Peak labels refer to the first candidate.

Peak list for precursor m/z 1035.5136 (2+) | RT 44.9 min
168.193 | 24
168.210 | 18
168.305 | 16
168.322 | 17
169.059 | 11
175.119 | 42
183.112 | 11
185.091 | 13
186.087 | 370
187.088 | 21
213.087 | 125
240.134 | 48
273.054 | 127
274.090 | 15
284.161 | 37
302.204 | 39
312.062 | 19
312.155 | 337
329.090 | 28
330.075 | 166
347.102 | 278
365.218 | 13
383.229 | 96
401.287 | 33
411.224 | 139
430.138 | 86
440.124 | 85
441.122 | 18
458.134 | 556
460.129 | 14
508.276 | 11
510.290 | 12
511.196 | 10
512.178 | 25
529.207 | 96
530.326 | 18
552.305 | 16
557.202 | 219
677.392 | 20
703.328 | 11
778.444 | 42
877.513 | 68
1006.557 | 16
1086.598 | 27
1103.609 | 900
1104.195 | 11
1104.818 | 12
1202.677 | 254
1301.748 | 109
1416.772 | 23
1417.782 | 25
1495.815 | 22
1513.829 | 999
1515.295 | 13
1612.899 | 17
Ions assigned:
m/z 175.119: y1
m/z 401.287: y3
m/z 530.326: y4
m/z 677.392: y5
m/z 778.444: y6
m/z 877.513: y7
m/z 1006.557: y8
m/z 1103.609: y9
m/z 552.305: y9++
m/z 1202.677: y10
m/z 1301.748: y11
m/z 1416.772: y12
m/z 1513.829: y13
m/z 1612.899: y14
m/z 273.054: b2
m/z 330.075: b3
m/z 458.134: b4
m/z 557.202: b5
m/z 1495.815: y13-H2O
m/z 312.062: b3-H2O
m/z 440.124: b4-H2O
m/z 430.138: a4
m/z 529.207: a5
m/z 185.091: internal PD-CO
m/z 186.087: internal GQ
m/z 213.087: internal PD
m/z 312.155: internal VPD
m/z 411.224: internal VPDV
m/z 508.276: internal PDVVP
m/z 703.328: internal PEVTFE
m/z 187.088: internal GQ isotope
m/z 1417.782: y12 isotope
Candidates:
#1 C[Pyro-carbamidomethyl]EGQVPDVVPEVTFELLR 75%
Observed mass: 2069.013 Da

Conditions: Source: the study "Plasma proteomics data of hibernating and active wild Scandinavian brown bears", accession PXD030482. The sample comes from Ursus arctos arctos. Conditions of this sample: material: blood plasma (EDTA); extract: 50K MWCO filter permeate. Digestion of the proteins employed trypsin. Instrument used: Q Exactive HF. Fragmentation used: HCD.